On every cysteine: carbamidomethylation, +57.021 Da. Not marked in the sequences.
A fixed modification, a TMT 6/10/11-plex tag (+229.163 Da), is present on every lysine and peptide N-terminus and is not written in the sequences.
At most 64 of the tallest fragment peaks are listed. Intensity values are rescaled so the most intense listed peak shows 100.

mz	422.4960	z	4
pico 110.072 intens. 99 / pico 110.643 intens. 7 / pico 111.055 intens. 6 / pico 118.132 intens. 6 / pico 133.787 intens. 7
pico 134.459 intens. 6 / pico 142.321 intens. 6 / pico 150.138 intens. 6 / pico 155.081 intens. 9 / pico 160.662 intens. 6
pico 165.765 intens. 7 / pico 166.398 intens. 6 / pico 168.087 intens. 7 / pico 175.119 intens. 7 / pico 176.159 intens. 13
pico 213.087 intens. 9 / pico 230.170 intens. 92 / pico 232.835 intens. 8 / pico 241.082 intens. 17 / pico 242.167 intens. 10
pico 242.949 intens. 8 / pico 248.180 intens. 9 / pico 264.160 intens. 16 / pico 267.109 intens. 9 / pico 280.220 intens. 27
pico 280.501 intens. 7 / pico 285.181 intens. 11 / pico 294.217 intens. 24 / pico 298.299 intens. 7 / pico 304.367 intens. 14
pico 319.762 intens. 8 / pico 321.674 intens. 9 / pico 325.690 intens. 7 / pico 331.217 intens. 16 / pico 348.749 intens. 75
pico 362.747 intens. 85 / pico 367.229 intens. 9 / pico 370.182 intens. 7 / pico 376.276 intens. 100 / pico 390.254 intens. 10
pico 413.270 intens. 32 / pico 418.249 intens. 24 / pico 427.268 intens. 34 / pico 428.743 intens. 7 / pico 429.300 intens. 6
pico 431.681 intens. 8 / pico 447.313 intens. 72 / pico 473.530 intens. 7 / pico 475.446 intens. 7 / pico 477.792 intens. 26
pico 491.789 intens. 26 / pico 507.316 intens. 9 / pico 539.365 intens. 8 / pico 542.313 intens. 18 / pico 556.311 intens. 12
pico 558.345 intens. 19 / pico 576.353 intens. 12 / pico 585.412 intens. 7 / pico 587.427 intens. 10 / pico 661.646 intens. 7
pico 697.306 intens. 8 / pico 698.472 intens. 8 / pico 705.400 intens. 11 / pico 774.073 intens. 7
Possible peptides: {"KHEEEEAK": "secure, 99%"}
Mods: only the fixed ones | Share of listed intensity explained: 54% | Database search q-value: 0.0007 | From protein: Proteasome subunit alpha type-4 (PSMA4, P25789) | Measured neutral mass: 1685.955 Da | Order taken from the database: none
Annotation: 110.072 immonium H | 230.170 intact tag | 242.167 b2(3+) | 267.109 int HE | 285.181 b3(3+) | 294.217 b1(2+) | 362.747 b2(2+) | 376.276 y1 | 427.268 b3(2+) | 429.300 y2-H2O | 447.313 y2 | 491.789 b4(2+) | 556.311 b5(2+) | 558.345 y3-H2O | 576.353 y3 | 587.427 b1 | 705.400 y4

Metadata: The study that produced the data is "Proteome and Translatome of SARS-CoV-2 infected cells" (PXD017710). Taxonomy: Homo sapiens. Experimental condition: run type: fraction series; material: cells; fraction: 3. Enzymatic digestion was performed using trypsin. Spectra were recorded on Q Exactive HF using HCD fragmentation.